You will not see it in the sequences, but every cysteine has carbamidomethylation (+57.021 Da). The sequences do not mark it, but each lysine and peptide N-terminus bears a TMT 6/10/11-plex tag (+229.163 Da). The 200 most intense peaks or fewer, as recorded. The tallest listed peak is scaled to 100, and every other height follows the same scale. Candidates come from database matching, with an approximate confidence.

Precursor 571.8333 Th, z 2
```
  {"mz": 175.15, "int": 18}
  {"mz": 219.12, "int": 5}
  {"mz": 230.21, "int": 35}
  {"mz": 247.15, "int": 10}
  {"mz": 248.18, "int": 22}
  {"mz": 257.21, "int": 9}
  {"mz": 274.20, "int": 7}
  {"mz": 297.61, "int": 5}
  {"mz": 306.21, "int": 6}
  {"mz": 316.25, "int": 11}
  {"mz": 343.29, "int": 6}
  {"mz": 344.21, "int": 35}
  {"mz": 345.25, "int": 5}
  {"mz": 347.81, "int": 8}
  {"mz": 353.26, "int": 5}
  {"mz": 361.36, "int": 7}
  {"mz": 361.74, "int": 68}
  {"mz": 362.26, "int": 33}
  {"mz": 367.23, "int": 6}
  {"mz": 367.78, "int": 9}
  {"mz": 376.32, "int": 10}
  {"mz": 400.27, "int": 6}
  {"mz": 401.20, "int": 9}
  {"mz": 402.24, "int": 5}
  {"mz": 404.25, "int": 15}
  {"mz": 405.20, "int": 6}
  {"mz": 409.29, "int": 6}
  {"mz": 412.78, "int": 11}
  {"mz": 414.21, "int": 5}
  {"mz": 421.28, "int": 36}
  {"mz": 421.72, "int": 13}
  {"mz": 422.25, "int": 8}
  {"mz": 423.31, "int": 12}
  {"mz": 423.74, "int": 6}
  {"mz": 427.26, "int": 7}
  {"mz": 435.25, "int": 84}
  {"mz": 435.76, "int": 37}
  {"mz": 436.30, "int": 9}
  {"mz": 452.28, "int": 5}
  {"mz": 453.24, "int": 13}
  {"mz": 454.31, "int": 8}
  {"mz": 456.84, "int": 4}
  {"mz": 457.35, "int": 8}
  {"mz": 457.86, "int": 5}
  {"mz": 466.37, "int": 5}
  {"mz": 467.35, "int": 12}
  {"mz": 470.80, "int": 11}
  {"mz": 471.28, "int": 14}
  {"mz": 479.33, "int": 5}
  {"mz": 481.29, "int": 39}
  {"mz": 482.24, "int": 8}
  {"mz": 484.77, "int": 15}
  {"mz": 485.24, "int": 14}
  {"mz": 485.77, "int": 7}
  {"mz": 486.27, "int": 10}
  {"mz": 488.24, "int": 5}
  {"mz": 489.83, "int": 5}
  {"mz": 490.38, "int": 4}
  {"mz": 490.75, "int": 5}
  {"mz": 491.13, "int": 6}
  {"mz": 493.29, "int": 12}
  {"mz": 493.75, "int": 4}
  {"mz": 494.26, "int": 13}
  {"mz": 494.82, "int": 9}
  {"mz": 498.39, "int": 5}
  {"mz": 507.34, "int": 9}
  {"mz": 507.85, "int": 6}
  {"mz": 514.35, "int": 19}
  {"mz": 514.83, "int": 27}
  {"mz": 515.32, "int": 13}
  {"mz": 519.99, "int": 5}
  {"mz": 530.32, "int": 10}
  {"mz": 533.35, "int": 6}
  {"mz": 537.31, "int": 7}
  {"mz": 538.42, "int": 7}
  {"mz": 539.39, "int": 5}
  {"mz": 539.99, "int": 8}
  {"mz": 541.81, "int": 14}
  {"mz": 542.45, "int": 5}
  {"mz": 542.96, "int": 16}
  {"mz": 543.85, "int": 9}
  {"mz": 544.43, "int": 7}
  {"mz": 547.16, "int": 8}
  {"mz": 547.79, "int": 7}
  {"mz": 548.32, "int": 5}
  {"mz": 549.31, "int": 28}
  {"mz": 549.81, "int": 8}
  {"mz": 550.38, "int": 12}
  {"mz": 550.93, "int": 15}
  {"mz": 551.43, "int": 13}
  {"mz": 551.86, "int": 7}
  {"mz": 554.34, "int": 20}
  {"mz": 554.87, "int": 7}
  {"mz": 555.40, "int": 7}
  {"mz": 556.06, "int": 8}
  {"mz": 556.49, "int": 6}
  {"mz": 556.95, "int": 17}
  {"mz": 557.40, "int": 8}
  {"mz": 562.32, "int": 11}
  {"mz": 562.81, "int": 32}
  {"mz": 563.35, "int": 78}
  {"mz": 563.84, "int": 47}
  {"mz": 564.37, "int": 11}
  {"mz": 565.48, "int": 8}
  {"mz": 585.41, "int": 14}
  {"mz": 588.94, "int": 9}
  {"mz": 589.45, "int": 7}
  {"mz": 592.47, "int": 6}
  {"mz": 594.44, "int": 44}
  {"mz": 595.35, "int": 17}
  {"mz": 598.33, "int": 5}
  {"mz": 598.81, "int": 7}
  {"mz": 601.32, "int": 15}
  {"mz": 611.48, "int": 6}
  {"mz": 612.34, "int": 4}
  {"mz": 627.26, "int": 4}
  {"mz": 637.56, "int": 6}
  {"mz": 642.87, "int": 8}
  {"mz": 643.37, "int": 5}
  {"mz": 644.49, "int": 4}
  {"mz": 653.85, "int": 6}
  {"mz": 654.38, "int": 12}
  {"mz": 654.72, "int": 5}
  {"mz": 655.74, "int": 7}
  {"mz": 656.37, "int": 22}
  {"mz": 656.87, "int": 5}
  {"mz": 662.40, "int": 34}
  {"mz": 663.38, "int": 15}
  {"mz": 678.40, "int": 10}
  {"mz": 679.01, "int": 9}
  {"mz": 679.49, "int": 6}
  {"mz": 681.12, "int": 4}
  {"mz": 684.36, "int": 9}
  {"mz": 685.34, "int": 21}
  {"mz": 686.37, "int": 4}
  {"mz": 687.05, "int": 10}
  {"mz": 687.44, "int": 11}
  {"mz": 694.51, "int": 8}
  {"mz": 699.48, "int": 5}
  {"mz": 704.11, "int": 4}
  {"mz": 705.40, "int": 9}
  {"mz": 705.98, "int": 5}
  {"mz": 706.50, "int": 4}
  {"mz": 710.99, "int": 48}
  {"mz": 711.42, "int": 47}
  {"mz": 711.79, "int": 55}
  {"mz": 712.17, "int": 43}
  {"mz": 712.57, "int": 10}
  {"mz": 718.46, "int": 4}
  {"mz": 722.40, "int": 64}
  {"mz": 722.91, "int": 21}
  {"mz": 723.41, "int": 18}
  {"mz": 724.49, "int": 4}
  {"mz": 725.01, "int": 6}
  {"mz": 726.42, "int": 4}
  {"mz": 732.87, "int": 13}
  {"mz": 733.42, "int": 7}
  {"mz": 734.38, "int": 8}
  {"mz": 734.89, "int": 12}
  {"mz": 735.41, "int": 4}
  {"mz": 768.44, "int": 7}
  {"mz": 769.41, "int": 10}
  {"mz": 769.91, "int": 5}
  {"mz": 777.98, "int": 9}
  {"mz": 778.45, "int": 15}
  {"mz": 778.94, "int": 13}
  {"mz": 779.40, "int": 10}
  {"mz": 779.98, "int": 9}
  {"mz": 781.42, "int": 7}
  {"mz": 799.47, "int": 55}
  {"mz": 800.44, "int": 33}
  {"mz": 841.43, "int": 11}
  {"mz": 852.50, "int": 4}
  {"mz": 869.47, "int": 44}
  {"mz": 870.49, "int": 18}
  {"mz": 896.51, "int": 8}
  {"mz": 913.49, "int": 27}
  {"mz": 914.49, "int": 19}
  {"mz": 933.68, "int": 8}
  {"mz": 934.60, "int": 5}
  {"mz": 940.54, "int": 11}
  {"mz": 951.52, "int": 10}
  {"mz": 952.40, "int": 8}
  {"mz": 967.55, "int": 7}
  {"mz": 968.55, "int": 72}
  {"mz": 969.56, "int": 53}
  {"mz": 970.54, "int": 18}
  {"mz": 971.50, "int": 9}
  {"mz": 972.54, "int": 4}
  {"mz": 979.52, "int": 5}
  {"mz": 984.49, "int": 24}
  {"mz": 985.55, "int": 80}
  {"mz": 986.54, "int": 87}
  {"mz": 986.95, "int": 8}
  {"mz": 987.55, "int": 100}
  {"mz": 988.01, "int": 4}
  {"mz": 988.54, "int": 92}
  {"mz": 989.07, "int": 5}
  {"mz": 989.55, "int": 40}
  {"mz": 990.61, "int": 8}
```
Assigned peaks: 175.15 is y1 +R, 274.20 is y2 +V, 421.28 is y3 +F, 549.31 is y4 +Q, 662.40 is y5 +L, 799.47 is y6 +H, 344.21 is b1 +N, 481.29 is b2 +H, 594.44 is b3 +L, 722.40 is b4 +Q, 361.74 is b4^2, 869.47 is b5 +F, 435.25 is b5^2, 968.55 is b6 +V, 257.21 is y2-NH3, 404.25 is y3-NH3, 705.40 is b4-NH3, 852.50 is b5-NH3, 951.52 is b6-NH3, 316.25 is a1, 453.24 is a2, 562.81 is parent-H2O^2, 482.24 is b2+i, 595.35 is b3+i, 663.38 is y5+i, 800.44 is y6+i, 870.49 is b5+i, 969.56 is b6+i
Peptide: NHLQFVR (firm)
Molecular formula: C49[13C]4H84N15[15N]O12
Theoretical neutral mass: 1141.6559 Da
Precursor mass error: -3.4 ppm
From protein: Lengsin (LGSN, F1MZE0)
Order taken from the database: none

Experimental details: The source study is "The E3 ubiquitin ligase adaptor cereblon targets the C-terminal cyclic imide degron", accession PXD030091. Organisms in this study: Homo sapiens and Bos taurus. The study maps C-terminal cyclic imide post-translational modifications in proteins and tests whether the E3 ligase adaptor cereblon recognises them as degrons. Proteomes of tissues (red blood cells, bovine lens) and human cell lines were profiled by TMT-labelled quantitative proteomics to see how cereblon regulates these modifications globally. Proteins were cut into peptides with trypsin. Peptides were fragmented with CID and the spectra were recorded on Orbitrap Fusion Lumos. Low-resolution MS/MS; allow 0.5 m/z on fragment masses.